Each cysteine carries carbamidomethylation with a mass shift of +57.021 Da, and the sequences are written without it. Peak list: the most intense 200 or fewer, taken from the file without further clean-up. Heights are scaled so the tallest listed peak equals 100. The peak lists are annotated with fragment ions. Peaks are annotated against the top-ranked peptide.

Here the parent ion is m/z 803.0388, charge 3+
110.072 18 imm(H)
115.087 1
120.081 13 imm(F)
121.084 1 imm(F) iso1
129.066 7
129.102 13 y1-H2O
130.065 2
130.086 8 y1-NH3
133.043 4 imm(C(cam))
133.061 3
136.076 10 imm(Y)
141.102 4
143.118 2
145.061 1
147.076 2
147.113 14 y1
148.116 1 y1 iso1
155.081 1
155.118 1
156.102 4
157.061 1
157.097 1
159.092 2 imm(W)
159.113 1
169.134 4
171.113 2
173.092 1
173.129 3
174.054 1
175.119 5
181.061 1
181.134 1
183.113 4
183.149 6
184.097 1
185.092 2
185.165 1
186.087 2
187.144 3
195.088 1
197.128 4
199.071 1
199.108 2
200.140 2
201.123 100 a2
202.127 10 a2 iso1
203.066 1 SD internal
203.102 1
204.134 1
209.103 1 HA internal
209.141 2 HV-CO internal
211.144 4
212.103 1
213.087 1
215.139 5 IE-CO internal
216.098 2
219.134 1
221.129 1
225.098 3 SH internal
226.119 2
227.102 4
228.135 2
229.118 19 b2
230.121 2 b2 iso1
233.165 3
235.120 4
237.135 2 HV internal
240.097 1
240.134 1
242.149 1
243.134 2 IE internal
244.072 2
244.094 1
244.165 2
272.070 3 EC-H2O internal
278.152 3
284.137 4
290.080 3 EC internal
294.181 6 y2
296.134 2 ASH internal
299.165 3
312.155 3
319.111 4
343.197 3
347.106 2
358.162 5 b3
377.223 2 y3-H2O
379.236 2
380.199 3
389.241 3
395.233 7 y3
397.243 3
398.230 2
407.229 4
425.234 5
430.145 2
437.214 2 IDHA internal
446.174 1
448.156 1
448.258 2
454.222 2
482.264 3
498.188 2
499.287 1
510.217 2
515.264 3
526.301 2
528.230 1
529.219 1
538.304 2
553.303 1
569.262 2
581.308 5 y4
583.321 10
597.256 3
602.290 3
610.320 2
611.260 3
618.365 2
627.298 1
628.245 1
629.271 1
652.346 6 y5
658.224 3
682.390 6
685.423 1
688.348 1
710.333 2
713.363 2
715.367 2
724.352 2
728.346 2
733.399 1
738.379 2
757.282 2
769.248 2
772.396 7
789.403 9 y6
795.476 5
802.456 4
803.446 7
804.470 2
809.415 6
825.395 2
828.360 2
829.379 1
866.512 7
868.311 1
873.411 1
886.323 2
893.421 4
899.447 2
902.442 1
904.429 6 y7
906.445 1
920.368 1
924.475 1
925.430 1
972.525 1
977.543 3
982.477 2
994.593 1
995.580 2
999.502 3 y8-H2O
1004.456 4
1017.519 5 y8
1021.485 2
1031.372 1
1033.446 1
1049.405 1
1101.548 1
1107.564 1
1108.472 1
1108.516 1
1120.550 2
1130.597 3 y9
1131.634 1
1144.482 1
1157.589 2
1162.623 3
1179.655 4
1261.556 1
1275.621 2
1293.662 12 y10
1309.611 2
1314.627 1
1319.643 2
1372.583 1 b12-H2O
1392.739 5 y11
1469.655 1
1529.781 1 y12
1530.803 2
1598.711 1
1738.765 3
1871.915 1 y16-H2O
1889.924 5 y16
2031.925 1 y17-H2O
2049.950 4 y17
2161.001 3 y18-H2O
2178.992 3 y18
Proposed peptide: DIECSDASHVYLIDHAWTFK [0.99]
Mods: only the fixed ones; Molecular formula: C108H155N27O34S; Error: -0.2 ppm; Explained intensity: 49%; Cleavages seen: 15 of 19; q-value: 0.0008; Protein match: Tubulin--tyrosine ligase-like protein 12 (LOC118275886, A0A9R0DE74); Species: Spodoptera frugiperda; Measured neutral mass: 2406.095 Da

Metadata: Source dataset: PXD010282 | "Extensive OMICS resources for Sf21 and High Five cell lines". Species in the dataset: Spodoptera frugiperda and Trichoplusia ni. Recorded for this sample: strain: Sf21; material: cells; extract: tryptic peptides, high pH reversed-phase prefractionated; method: MaxQuant Andromeda peak list, HCD FTMS. Proteins were proteolysed with trypsin. The software merged each recognised isotope cluster into one peak at charge 1.